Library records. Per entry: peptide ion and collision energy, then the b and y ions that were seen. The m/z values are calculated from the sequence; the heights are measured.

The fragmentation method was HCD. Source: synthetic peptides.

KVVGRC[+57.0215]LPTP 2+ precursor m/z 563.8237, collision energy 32
116.071 → 999 (y1)
217.118 → 54 (y2)
228.171 → 135 (b2)
314.171 → 162 (y3)
327.239 → 67 (b3)
407.242 → 175 (b7++)
455.768 → 297 (b8++)
506.292 → 864 (b9++)
540.362 → 27 (b5)
700.392 → 40 (b6)
743.387 → 13 (y6)
800.408 → 216 (y7)
813.476 → 297 (b7)
899.477 → 621 (y8)
998.545 → 256 (y9)
1011.577 → 256 (b9)

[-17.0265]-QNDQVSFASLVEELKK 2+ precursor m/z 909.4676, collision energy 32
147.113 → 70 (y1)
226.082 → 130 (b2)
275.208 → 120 (y2)
341.109 → 539 (b3)
388.292 → 110 (y3)
469.168 → 999 (b4)
508.803 → 10 (y9++)
517.334 → 120 (y4)
568.236 → 440 (b5)
625.853 → 20 (y11++)
646.377 → 210 (y5)
655.268 → 100 (b6)
675.387 → 20 (y12++)
739.417 → 10 (y13++)
745.445 → 140 (y6)
796.930 → 10 (y14++)
802.337 → 10 (b7)
858.529 → 100 (y7)
873.374 → 30 (b8)
945.562 → 240 (y8)
1016.599 → 340 (y9)
1163.667 → 240 (y10)
1250.699 → 679 (y11)
1349.767 → 130 (y12)

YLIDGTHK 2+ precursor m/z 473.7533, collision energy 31
147.113 → 30 (y1)
277.155 → 260 (b2)
284.172 → 180 (y2)
335.680 → 30 (y6++)
392.222 → 20 (y7++)
442.241 → 240 (y4)
557.268 → 350 (y5)
670.352 → 999 (y6)
783.436 → 290 (y7)

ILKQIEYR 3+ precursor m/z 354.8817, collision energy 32
175.119 → 599 (y1)
227.175 → 20 (b2)
338.182 → 699 (y2)
355.270 → 20 (b3)
418.735 → 160 (y6++)
467.225 → 300 (y3)
475.277 → 20 (y7++)
483.329 → 50 (b4)
580.309 → 529 (y4)
708.367 → 999 (y5)
836.462 → 90 (y6)

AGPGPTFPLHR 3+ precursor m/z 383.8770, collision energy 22
129.066 → 226 (b2)
175.119 → 97 (y1)
261.661 → 805 (y4++)
283.140 → 97 (b4)
312.178 → 322 (y2)
425.262 → 258 (y3)
434.245 → 709 (y7++)
462.756 → 709 (y8++)
481.241 → 64 (b6)
511.283 → 741 (y9++)
522.315 → 999 (y4)
539.793 → 258 (y10++)
669.383 → 161 (y5)
770.431 → 97 (y6)
924.505 → 64 (y8)

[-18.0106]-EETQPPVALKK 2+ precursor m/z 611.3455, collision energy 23
147.113 → 50 (y1)
241.082 → 20 (b2)
275.208 → 50 (y2)
342.130 → 110 (b3)
376.755 → 90 (y7++)
388.292 → 20 (y3)
440.784 → 20 (y8++)
459.329 → 60 (y4)
470.188 → 140 (b4)
491.308 → 60 (y9++)
567.241 → 30 (b5)
655.450 → 90 (y6)
752.503 → 999 (y7)
763.362 → 20 (b7)
834.399 → 20 (b8)
880.561 → 10 (y8)
947.483 → 20 (b9)